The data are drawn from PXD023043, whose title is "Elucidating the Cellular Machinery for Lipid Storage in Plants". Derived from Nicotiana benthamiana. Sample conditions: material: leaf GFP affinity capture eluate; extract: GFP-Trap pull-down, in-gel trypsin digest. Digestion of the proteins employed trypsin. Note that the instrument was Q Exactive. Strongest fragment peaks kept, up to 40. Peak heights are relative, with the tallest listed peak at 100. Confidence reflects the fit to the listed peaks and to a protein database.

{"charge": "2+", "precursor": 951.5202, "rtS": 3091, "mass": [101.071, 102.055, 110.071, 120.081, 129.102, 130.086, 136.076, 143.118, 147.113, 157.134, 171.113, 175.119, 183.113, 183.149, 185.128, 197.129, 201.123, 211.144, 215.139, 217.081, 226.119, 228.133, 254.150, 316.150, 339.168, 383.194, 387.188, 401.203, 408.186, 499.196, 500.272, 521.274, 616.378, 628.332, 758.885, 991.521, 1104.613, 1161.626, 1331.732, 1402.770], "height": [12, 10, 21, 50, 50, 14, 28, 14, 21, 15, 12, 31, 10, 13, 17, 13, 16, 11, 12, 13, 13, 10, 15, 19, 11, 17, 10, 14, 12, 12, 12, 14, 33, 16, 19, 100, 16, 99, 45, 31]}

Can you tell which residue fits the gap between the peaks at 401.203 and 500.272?
Peak-to-peak difference 99.069; matches valine (V), residue mass 99.068.

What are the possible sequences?
ALSEVAGIGLPYDSLGAIR - 99%

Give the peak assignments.
175.119 y1
616.378 y6
991.521 y9
1104.613 y10
1161.626 y11
1331.732 y13
1402.770 y14
185.128 b2
401.203 b4
500.272 b5
628.332 b7
254.150 b3-H2O
383.194 b4-H2O
157.134 a2
143.118 int VA-CO
171.113 int VA
183.113 int LS-H2O
183.149 int LP-CO
201.123 int LS
211.144 int LP
217.081 int SE
228.133 int VAG
316.150 int SEV
387.188 int SEVA
102.055 E immonium
136.076 Y immonium